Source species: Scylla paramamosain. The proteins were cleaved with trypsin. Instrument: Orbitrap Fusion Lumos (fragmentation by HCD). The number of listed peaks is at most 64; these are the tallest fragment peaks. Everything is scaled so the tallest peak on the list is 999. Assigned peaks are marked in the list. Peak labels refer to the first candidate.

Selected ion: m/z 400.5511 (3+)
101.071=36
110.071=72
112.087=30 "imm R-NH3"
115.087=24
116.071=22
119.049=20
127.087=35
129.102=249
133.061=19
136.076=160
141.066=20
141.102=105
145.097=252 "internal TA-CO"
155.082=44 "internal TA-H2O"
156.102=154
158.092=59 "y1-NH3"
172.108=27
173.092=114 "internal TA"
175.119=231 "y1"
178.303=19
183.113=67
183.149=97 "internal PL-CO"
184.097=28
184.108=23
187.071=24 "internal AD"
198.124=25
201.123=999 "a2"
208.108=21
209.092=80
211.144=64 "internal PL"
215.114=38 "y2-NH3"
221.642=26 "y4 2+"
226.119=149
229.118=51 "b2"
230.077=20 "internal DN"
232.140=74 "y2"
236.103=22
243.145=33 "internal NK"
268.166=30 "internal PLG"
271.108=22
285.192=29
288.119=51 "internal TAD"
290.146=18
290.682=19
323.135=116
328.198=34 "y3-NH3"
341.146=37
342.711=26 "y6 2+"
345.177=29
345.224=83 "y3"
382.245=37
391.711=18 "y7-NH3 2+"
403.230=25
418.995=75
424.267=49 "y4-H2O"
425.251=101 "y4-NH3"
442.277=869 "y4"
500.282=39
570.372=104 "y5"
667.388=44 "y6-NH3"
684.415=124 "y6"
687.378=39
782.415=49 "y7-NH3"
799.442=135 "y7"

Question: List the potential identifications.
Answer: DITADNKPLGR, high, 99%

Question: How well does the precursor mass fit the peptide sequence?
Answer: The m/z calculates to 400.5508, so the error is +0.7 ppm.

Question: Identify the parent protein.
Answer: Peptidyl-prolyl cis-trans isomerase (J7K1F3), residues 9 to 19.

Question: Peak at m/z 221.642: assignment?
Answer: It is y4 2+ at m/z 221.642: the last 4 residues (PLGR), charge 2+.